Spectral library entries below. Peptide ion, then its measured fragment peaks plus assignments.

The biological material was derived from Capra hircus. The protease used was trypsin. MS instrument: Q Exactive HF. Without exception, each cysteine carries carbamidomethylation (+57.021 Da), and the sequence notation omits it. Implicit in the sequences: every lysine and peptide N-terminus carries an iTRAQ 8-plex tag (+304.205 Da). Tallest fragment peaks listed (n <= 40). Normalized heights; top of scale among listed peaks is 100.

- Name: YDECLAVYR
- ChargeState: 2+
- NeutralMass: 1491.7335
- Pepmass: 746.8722
133.043 | 14.9 (C(cam) immonium)
136.076 | 35.7 (Y immonium)
145.100 | 11.0
147.044 | 11.1
147.109 | 15.6
158.093 | 11.2 (y1-NH3)
163.111 | 9.4
175.119 | 64.2 (y1)
201.181 | 33.8
203.184 | 22.2
205.190 | 10.3
219.193 | 13.0
221.194 | 9.7
305.211 | 11.4 (intact tag)
321.156 | 23.5 (y2-NH3)
338.184 | 18.0 (y2)
345.160 | 13.6 (int CLA)
405.109 | 14.9 (int DEC)
420.225 | 9.5 (y3-NH3)
437.253 | 14.4 (y3)
440.279 | 15.9 (a1)
468.272 | 22.3 (b1)
508.291 | 20.9 (y4)
583.298 | 32.3 (b2)
621.375 | 15.4 (y5)
712.349 | 23.5 (b3)
781.390 | 31.5 (y6)
844.378 | 11.8 (a4)
872.361 | 23.6 (b4)
892.442 | 10.8 (y7-H2O)
910.445 | 73.9 (y7)
985.456 | 18.6 (b5)
1025.469 | 34.5 (y8)
1056.493 | 16.3 (b6)
1188.537 | 100.0
1332.636 | 12.4
1344.599 | 10.0
1346.630 | 14.2
1350.645 | 13.9
1352.662 | 9.9
Certainty: secure, 99%

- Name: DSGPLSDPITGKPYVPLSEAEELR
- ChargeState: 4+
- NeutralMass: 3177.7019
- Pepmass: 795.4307
139.087 | 8.9
141.093 | 10.6
145.101 | 12.5
147.110 | 10.5
149.117 | 7.5
175.119 | 10.7 (y1)
183.149 | 53.7 (int PL-CO)
201.182 | 12.8
203.184 | 14.9
205.190 | 8.7
211.143 | 17.3 (int PL)
219.193 | 12.5
221.195 | 9.8
227.412 | 13.0
233.128 | 27.5 (int PY-CO)
261.124 | 31.2 (int PY)
288.203 | 19.4 (y2)
305.207 | 20.1
331.174 | 20.8
417.243 | 10.7 (y3)
420.236 | 40.3 (b1)
479.741 | 8.2
490.325 | 9.8 (int GK)
507.266 | 13.7 (b2)
537.269 | 7.8
546.281 | 19.5 (y4)
564.288 | 100.0 (b3)
591.374 | 18.0 (int TGK)
617.319 | 20.8 (y5)
746.428 | 10.4 (a5)
774.423 | 15.4 (b5)
801.512 | 13.7 (int PITGK)
833.399 | 32.9 (y7)
843.449 | 7.9 (b6-H2O)
861.453 | 8.0 (b6)
946.479 | 11.0 (y8)
958.481 | 8.0 (b7-H2O)
976.486 | 70.0 (b7)
1043.536 | 69.6 (y9)
1402.726 | 50.0 (y12)
Certainty: secure, 99%

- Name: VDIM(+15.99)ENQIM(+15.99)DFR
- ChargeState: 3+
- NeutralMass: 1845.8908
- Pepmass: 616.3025
101.071 | 14.4 (Q immonium)
102.055 | 9.7 (E immonium)
104.053 | 5.5 (M immonium)
110.071 | 20.7
129.103 | 5.6
130.065 | 12.8
145.100 | 7.9
147.109 | 11.2
153.108 | 10.6
158.093 | 6.0 (y1-NH3)
159.091 | 40.5
163.111 | 6.2
175.119 | 36.1 (y1)
201.182 | 9.4
203.183 | 9.5
219.192 | 9.8
226.082 | 5.8
305.209 | 14.1 (intact tag)
322.187 | 67.0 (y2)
399.209 | 10.4
404.278 | 22.5 (b1)
418.293 | 31.9
437.212 | 6.8 (y3)
489.330 | 15.6
498.280 | 10.8
518.303 | 6.1
519.304 | 100.0 (b2)
520.251 | 7.6 (y4-CH4SO)
584.246 | 7.7 (y4)
604.392 | 5.6 (a3)
629.318 | 18.4
632.389 | 29.3 (b3)
633.324 | 9.6
728.387 | 6.2
744.368 | 5.8
761.391 | 6.9 (y6-CH4SO)
785.407 | 23.4
819.446 | 5.5
875.436 | 9.5 (y7-CH4SO)
876.461 | 9.7
Certainty: secure, 99%

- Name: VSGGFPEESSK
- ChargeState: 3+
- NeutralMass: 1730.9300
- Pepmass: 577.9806
102.055 | 19.8 (E immonium)
110.071 | 23.7
139.087 | 10.0
141.092 | 17.9
143.108 | 7.7
145.101 | 18.8
147.110 | 24.8
149.117 | 8.6
159.103 | 7.6
163.112 | 10.1
199.108 | 53.4 (int PE-CO)
201.181 | 30.2
203.184 | 30.5
205.191 | 13.1
219.191 | 25.3
221.195 | 23.6
223.201 | 9.8
227.103 | 61.2 (int PE)
259.093 | 5.8 (int EE)
265.664 | 7.5
305.208 | 25.7 (intact tag)
323.220 | 5.7
356.146 | 21.2
376.286 | 9.3 (a1)
404.277 | 60.6 (b1)
451.314 | 39.3 (y1)
491.311 | 10.7 (b2)
528.772 | 6.5
538.345 | 30.0 (y2)
548.331 | 16.3 (b3)
604.353 | 6.6
605.351 | 100.0 (b4)
625.378 | 31.8 (y3)
724.425 | 66.5 (a5)
736.413 | 7.2 (y4-H2O)
752.420 | 60.8 (b5)
754.419 | 24.4 (y4)
865.450 | 6.8 (y5-H2O)
883.462 | 13.2 (y5)
978.516 | 7.0 (b7)
Certainty: secure, 99%

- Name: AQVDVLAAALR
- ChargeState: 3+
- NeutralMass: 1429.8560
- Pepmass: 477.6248
101.071 | 26.3 (Q immonium)
139.087 | 8.7
143.081 | 12.2 (int AA)
147.110 | 16.1
153.108 | 67.5
157.133 | 18.2 (int LA-CO)
158.092 | 17.4 (y1-NH3)
166.934 | 9.1
171.520 | 8.8
175.119 | 58.2 (y1)
185.129 | 15.1 (int LA)
185.165 | 10.5
187.107 | 11.8 (int VD-CO)
188.627 | 9.5
201.182 | 10.1
214.119 | 20.7 (int AAA)
215.103 | 13.4 (int VD)
227.430 | 29.8
252.658 | 12.0
256.166 | 11.5 (int LAA)
271.177 | 25.3 (y2-NH3)
274.688 | 12.1
305.208 | 15.3
342.214 | 14.6 (y3-NH3)
359.240 | 18.2 (y3)
375.242 | 10.0
376.245 | 92.4 (b1)
393.273 | 9.0
430.278 | 46.1 (y4)
447.284 | 13.0
451.314 | 11.9
501.315 | 87.5 (y5)
504.305 | 77.8 (b2)
600.986 | 8.9
603.369 | 12.1 (b3)
614.398 | 27.2 (y6)
713.469 | 18.6 (y7)
718.399 | 100.0 (b4)
817.466 | 17.1 (b5)
828.490 | 14.7 (y8)
Certainty: secure, 99%